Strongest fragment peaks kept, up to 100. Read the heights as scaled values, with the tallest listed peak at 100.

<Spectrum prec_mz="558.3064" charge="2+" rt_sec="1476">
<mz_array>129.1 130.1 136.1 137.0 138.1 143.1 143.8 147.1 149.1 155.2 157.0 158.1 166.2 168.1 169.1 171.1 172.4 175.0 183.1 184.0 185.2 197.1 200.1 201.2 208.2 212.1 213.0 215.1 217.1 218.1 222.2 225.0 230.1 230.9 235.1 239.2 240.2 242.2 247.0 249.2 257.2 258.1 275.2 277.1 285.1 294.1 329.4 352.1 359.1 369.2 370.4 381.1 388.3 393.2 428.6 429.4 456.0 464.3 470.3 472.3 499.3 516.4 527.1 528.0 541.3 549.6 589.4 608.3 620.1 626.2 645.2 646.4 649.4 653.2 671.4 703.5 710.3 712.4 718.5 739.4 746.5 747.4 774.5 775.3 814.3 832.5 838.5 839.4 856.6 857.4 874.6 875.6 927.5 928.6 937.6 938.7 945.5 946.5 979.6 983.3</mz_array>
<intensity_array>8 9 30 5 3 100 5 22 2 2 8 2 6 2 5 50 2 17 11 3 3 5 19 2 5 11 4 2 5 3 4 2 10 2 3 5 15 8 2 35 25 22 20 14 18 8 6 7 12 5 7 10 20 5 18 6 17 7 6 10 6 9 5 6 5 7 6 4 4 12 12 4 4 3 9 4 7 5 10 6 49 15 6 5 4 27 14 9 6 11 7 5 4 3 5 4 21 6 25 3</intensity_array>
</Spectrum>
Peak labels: 130.1: y1-NH3; 143.1: a2; 147.1: y1; 171.1: b2; 242.2: b3; 257.2: y2-H2O; 275.2: y2; 388.3: y3; 499.3: y4-NH3; 516.4: y4; 645.2: y5; 710.3: b7-H2O; 746.5: y6; 747.4: y6 isotope; 857.4: y7-NH3; 874.6: y7; 927.5: y8-H2O; 945.5: y8; 946.5: y8 isotope
ID: GIAQTEQIQK
Match confidence: 0.99
Next best: -
PTMs: none
Elemental formula: C47H82N14O17
Monoisotopic mass: 1114.5982 Da
Precursor mass error: +0.0 ppm
Explained intensity: 39%
Backbone bonds with an ion: 8 of 9
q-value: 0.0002

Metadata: Sampled organism(s): Mycolicibacterium smegmatis. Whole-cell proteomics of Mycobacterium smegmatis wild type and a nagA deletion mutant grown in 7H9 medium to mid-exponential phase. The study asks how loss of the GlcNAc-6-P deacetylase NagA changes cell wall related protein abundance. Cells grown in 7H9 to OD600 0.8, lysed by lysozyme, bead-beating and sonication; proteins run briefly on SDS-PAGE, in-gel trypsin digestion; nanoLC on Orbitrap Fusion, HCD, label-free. Recorded for this sample: material: whole cells; medium: Middlebrook 7H9; time: mid-exponential phase (OD600 0.8); genotype: nagA deletion mutant. For digestion, trypsin was used. The mass spectrometer used for acquisition was Orbitrap Fusion. Expect fragment mass errors of up to 0.5 m/z.